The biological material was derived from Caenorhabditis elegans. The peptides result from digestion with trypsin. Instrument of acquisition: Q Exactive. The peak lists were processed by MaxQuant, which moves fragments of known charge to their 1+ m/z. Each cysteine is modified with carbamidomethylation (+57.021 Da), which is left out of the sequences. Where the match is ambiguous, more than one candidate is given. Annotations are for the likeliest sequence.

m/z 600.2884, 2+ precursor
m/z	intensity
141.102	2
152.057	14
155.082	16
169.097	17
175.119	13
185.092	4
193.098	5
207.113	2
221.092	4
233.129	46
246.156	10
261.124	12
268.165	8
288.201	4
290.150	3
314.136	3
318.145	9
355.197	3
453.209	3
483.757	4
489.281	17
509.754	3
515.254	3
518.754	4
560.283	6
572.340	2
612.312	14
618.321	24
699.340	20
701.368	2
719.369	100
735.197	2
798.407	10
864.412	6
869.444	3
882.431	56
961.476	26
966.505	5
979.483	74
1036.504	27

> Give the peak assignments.
m/z 175.119: y1
m/z 288.201: y2
m/z 489.281: y4
m/z 618.321: y5
m/z 719.369: y6
m/z 882.431: y7
m/z 979.483: y8
m/z 1036.504: y9
m/z 518.754: y9^2+
m/z 221.092: b2
m/z 318.145: b3
m/z 961.476: y8-H2O
m/z 509.754: y9-H2O^2+
m/z 193.098: a2
m/z 290.150: a3
m/z 155.082: int. GP
m/z 233.129: int. PY-CO
m/z 261.124: int. PY

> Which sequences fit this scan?
YGPYTENSIR
Match confidence: 99%